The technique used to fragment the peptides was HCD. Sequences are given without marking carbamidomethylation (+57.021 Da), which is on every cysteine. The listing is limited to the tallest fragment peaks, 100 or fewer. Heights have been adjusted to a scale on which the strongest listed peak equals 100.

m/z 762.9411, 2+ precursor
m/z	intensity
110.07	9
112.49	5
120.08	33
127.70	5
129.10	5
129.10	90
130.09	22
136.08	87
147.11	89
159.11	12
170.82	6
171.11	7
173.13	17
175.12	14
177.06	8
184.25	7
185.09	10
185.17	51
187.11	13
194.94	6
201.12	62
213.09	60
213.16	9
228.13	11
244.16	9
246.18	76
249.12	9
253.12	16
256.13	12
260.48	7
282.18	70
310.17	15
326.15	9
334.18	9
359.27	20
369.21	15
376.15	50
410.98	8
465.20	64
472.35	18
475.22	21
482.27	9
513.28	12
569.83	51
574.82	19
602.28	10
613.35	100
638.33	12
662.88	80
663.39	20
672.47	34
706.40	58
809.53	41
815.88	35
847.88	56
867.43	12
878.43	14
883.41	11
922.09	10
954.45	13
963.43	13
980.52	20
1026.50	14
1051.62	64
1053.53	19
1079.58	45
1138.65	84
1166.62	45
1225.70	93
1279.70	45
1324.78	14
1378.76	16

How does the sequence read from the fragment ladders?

The precursor at m/z 762.9411, charge 2+, has a neutral mass of 1523.868 Da.

y series, read from the C-terminus, beginning at water plus a proton (19.018):
y1 147.11: +128.09 = K
y2 246.18: +99.07 = V
y3 359.27: +113.09 = L/I
y4 472.35: +113.08 = L/I
y6 672.47: +200.12 = maybe L/I + S, or T + V; order not shown
y7 809.53: +137.06 = H
y? 1051.62: +242.09 = maybe N + Q; order not shown
y? 1138.65: +87.03 = S
y? 1225.70: +87.05 = S
Difference between MH+ and the last y ion: 299.17 = maybe L/I + W; order not shown

Reading the b ions from the N-terminus, with a proton (1.007) as the start:
b2 201.12: +200.11 = maybe L/I + S, or T + V; order not shown
b? 954.45: +753.33 = an unread stretch
b? 1053.53: +99.08 = V
b? 1166.62: +113.09 = L/I
b? 1279.70: +113.08 = L/I
b? 1378.76: +99.06 = V
The gap from the last b ion to the whole peptide (MH+, less water) is 128.10, which corresponds to K

Across the two ladders, b 201.12 to the complement of y 1225.70: 99.06 = V
Across the two ladders, b 954.45 to the complement of y 672.47: 101.04 = T

Result: {200.11}VSS{242.09}HTVLLVK, incomplete where a mass is shown. Mass does not tell L from I, so L stands for either.

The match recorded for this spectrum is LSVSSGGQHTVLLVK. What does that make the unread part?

200.11 Da is LS, whose residues add up to 200.116.
242.09 Da is GGQ, whose residues add up to 242.102.
Peptide mass: 1523.867 Da (calculated).

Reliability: confident, 99%
Fragment annotation: 110.07 = Imm-H, 129.10 = y1-H2O, 130.09 = y1-NH3, 147.11 = y1, 159.11 = int(SV-CO), 173.13 = a2, 185.17 = int(VL-CO), 187.11 = int(SV), 201.12 = b2, 213.16 = int(VL), 246.18 = y2, 282.18 = b3-H2O, 359.27 = y3, 369.21 = b4-H2O, 472.35 = y4, 569.83 = y11 2+, 613.35 = y12 2+, 662.88 = y13 2+, 672.47 = y6, 706.40 = y14 2+, 809.53 = y7, 954.45 = b10, 1051.62 = y10, 1053.53 = b11, 1138.65 = y11, 1166.62 = b12, 1225.70 = y12, 1279.70 = b13, 1378.76 = b14